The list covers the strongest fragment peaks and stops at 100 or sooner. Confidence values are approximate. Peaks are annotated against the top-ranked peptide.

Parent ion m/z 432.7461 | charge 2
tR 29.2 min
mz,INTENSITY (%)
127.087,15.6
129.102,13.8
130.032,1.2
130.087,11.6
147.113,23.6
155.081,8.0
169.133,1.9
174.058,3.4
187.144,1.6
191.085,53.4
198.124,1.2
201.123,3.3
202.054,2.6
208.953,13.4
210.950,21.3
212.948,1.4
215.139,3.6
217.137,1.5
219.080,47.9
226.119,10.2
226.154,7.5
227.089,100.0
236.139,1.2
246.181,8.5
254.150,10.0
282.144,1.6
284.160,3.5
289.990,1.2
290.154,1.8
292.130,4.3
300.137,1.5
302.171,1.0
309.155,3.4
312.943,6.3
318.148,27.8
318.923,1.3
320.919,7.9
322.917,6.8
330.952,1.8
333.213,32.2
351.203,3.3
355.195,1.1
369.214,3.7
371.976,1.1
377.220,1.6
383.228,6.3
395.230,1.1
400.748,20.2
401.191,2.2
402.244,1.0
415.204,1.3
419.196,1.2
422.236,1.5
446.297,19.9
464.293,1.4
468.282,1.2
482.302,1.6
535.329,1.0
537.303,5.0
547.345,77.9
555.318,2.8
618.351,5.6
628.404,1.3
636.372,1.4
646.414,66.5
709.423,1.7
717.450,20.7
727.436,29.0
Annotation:
129.102: y1-H2O
130.087: y1-NH3
147.113: y1
155.081: b2-CH4SO
191.085: a2
201.123: int(VT)
215.139: y4-NH3++
219.080: b2
246.181: y2
254.150: b3-CH4SO
284.160: int(TIS-H2O)
290.154: a3
300.137: b3-H2O
302.171: int(TIS)
318.148: b3
333.213: y3
355.195: b4-CH4SO
400.748: prec-CH4SO++
419.196: b4
446.297: y4
468.282: b5-CH4SO
547.345: y5
555.318: b6-CH4SO
628.404: y6-H2O
646.414: y6
717.450: y7
Suggested sequence: M[Oxidation]AVTISVK
Reliability: high
Modified residues: oxidation on M1 | Chemical formula: C37H69N9O12S | Error: -1.1 ppm | Intensity explained: 62% | From protein: Interleukin-18 (IL18, Q14116) | Residues: 96-103 | Species: Homo sapiens | Stretches of unproven order: none

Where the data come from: The sample was sourced from Homo sapiens. MS/MS fragmentation: HCD.